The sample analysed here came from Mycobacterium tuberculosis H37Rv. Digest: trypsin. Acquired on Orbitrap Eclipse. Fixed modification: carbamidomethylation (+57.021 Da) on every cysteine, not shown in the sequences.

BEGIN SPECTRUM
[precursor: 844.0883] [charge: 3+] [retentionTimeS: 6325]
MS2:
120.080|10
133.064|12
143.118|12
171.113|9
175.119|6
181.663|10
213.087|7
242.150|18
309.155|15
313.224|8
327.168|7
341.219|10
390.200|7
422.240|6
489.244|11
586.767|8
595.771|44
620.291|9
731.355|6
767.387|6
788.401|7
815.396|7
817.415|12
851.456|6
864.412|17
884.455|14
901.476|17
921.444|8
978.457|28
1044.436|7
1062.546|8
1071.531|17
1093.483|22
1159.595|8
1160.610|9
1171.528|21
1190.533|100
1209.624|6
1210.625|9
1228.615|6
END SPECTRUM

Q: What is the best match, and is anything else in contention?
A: GLAVFDANLPAGTLPDGGPFTEAGDK
Estimated confidence: 0.99

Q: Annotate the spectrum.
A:
120.080	Imm-F
143.118	a2
171.113	b2
213.087	int. PD
242.150	b3
313.224	a4
327.168	int. PAGT
341.219	b4
390.200	y4
586.767	y12-H2O^2
595.771	y12^2
620.291	y6
731.355	y15^2
788.401	b8
815.396	y17^2
864.412	y8
884.455	b9-NH3
901.476	b9
921.444	y9
978.457	y10
1093.483	y11
1190.533	y12
1209.624	b13-H2O
1210.625	b13-NH3
1228.615	y25-NH3^2

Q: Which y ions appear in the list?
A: y4, y6, y8, y9, y10, y11, y12, y15 and y17.

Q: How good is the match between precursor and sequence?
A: We calculate m/z 844.0869, so the error is +1.7 ppm.

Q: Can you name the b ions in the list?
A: b2, b3, b4, b8 and b9.